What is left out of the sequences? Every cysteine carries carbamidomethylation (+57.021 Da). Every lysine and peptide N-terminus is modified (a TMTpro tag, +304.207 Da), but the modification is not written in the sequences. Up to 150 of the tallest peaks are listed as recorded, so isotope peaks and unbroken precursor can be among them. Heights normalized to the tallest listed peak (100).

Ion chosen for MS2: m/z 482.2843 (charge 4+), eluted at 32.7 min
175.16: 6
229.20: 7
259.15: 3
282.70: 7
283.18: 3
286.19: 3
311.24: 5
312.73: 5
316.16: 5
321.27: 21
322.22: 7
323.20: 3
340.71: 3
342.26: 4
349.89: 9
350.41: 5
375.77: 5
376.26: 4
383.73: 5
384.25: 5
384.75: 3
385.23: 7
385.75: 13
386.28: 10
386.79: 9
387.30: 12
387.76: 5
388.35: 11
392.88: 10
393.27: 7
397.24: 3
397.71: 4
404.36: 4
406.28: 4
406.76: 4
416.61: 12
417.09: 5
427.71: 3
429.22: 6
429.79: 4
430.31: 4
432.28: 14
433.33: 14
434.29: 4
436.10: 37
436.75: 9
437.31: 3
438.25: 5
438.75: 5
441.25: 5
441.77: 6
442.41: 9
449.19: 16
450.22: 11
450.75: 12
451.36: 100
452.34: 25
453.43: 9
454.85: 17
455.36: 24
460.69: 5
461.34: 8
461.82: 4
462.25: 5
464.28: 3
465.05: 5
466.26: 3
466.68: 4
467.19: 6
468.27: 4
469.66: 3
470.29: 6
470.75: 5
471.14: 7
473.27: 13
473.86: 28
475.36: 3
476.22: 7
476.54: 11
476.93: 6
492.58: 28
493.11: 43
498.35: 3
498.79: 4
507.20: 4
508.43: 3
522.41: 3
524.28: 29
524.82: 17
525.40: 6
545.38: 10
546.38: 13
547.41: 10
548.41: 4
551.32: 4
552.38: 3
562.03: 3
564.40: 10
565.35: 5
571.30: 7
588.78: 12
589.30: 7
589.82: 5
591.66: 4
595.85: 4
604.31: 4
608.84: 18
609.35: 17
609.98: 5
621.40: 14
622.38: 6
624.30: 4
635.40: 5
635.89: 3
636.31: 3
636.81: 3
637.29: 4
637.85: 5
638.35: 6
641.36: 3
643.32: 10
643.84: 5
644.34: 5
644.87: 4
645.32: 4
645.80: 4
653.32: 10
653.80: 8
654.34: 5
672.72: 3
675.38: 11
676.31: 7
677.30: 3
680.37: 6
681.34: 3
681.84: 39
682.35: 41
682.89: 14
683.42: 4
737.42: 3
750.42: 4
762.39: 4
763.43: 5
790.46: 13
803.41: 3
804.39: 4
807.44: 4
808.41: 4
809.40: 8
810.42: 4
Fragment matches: 451.36 y1 | 564.40 y2 | 621.40 y3 | 588.78 b4(2+) | 653.32 b5(2+) | 682.35 b6(2+) | 546.38 y2-H2O | 565.35 y2 M+1 | 622.38 y3 M+1
What it could be:
- M(+15.99)YKEEGLK, probability 99%
Elemental formula: C68[13C]21H147N13[15N]6O24S; Precursor error: -1.7 ppm; Explained intensity: 16%; Protein: Solute carrier family 25 member 3 (SLC25A3, Q00325); Location: 207-214; Measured neutral mass: 1925.108 Da

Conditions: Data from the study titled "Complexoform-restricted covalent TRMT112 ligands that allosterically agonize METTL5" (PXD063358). Derived from Homo sapiens. Sample conditions: strain: Ramos; material: cells; extract: streptavidin enrichment of probe-labelled proteins (protein-directed ABPP); method: TMT multiplex, MS3, Orbitrap; multiplexed conditions: DMSO or competitors FWG-1A, FWG-1B, FWG-2A, FWG-2B (50 µM, 3 h) followed by alkyne probes FWG-3A, FWG-3B, FWG-4A, FWG-4B (10 µM, 1 h); fraction: 07. Peptides were generated by digestion with trypsin. Fragmentation mode: CID. Fragments were measured at unit resolution, so match them within 0.5 m/z.